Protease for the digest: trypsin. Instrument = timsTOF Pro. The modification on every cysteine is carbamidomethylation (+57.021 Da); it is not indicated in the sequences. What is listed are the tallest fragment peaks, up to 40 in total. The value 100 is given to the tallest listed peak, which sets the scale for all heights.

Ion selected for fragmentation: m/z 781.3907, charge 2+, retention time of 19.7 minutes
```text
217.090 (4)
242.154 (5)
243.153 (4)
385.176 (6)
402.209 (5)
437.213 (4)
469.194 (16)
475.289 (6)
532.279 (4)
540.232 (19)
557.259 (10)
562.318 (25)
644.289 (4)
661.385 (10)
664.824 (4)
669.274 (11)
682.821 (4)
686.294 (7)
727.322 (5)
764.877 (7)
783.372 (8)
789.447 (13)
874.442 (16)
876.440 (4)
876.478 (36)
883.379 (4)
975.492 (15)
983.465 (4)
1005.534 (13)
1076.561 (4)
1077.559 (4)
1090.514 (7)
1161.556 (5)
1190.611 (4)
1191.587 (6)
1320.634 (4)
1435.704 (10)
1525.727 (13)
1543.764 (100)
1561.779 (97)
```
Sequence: QLEDAESQVSQLSK (99%)
Precursor mass error: +2.4 ppm | Explained intensity: 55% | Bonds covered: 9 of 13 | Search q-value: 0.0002 | Precursor neutral mass: 1560.767 Da
Assigned peaks:
ion	m/z
y4	475.289
y5 +S	562.318
y6 +V	661.385
y7 +Q	789.447
y8 +S	876.478
y9 +E	1005.534
y10 +A	1076.561
y11 +D	1191.587
y12 +E	1320.634
b2 +QL	242.154
b5 +EDA	557.259
b6 +E	686.294
b4-NH3	469.194
b5-NH3	540.232
b6-NH3	669.274
b8-H2O	883.379
p	1561.779
y10 iso1	1077.559